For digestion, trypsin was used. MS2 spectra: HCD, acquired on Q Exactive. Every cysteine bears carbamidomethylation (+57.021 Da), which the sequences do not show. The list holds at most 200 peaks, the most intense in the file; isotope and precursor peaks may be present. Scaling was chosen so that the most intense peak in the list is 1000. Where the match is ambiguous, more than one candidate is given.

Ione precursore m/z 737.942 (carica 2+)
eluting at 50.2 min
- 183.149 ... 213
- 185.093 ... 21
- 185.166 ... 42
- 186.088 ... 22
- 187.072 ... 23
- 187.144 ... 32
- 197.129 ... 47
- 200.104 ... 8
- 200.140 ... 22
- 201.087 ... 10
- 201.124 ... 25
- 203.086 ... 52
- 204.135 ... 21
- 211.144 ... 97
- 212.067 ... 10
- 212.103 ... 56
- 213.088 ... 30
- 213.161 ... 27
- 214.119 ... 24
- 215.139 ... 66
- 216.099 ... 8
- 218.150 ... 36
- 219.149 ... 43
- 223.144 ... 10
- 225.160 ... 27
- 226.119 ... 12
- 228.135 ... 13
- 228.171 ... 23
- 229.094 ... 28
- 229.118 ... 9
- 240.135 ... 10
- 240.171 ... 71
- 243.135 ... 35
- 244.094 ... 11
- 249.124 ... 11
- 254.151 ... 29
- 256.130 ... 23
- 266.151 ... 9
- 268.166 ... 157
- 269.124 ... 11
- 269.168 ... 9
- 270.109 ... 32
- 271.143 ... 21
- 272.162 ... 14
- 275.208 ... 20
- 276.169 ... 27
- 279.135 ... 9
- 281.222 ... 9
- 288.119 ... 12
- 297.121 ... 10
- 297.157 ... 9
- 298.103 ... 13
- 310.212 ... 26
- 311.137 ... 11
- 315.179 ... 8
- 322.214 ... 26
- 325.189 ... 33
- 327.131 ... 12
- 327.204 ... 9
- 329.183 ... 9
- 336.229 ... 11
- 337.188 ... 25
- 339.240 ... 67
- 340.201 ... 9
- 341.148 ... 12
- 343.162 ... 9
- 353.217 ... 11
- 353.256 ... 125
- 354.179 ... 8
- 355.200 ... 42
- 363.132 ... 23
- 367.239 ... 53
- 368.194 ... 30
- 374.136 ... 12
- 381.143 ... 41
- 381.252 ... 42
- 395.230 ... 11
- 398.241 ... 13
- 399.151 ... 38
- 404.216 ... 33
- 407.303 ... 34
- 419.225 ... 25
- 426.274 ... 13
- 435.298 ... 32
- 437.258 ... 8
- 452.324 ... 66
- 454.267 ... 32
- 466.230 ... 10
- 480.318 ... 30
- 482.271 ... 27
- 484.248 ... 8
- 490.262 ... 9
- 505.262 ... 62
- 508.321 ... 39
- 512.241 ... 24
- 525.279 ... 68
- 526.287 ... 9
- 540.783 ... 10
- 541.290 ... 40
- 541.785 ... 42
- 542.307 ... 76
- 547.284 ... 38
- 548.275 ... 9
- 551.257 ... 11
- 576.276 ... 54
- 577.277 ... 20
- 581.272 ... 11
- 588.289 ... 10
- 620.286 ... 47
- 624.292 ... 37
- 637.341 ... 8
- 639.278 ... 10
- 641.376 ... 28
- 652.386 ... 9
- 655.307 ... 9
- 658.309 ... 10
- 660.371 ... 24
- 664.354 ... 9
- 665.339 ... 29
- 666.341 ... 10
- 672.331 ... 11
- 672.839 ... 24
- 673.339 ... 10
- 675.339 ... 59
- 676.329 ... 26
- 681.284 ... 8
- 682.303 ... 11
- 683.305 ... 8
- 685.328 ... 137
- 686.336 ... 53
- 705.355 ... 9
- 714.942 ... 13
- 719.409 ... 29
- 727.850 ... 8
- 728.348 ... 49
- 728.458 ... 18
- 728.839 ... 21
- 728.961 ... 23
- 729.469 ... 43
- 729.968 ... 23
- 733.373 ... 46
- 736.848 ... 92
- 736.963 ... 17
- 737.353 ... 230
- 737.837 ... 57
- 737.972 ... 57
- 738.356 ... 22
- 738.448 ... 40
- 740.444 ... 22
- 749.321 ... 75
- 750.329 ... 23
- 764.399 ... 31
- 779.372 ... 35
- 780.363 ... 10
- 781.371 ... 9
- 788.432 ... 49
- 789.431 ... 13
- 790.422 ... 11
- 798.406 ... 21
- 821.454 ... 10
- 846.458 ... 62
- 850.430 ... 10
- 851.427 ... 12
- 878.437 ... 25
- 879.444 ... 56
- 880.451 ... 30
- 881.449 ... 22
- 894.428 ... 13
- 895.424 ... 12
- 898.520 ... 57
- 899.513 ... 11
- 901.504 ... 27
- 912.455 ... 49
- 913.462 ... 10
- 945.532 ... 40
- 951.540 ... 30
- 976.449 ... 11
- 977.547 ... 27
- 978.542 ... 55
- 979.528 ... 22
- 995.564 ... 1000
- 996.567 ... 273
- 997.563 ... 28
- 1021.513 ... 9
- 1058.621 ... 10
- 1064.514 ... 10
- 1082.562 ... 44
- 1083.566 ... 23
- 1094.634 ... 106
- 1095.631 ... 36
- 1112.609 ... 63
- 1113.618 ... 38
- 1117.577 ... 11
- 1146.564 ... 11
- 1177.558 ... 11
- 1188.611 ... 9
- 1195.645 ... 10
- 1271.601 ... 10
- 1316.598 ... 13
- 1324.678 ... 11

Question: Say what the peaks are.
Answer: a3 (240.17) | int. VPG (254.15) | int. PGT (256.13) | b3 (268.17) | int. PNG (269.12) | b3 isotope (269.17) | int. NGV (271.14) | int. PIV (310.21) | a4 (353.26) | int. VPGT (355.20) | int. VPNG (368.19) | b4 (381.25) | a5 (452.32) | int. PGTVV (454.27) | b5 (480.32) | y5-NH3 (525.28) | y5-NH3 isotope (526.29) | y5 (542.31) | y6 (641.38) | y7 (740.44) | y9 (898.52) | y10-H2O (977.55) | y10-NH3 (978.54) | y10 (995.56) | y10 isotope (996.57) | y10 2nd isotope (997.56) | y11 (1094.63) | y11 isotope (1095.63)

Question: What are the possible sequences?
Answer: LGPIVPGTVVPNGVR
Estimated confidence: confident, 99%

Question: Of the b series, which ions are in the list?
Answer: b3, b4 and b5.

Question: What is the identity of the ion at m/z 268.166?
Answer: m/z 268.166: b3, the first 3 residues (LGP), charge 1+.

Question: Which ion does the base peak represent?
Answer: m/z 995.564 represents y10, namely the last 10 residues (PGTVVPNGVR), charge 1+.

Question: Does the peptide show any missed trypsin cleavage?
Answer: Missed sites: 0.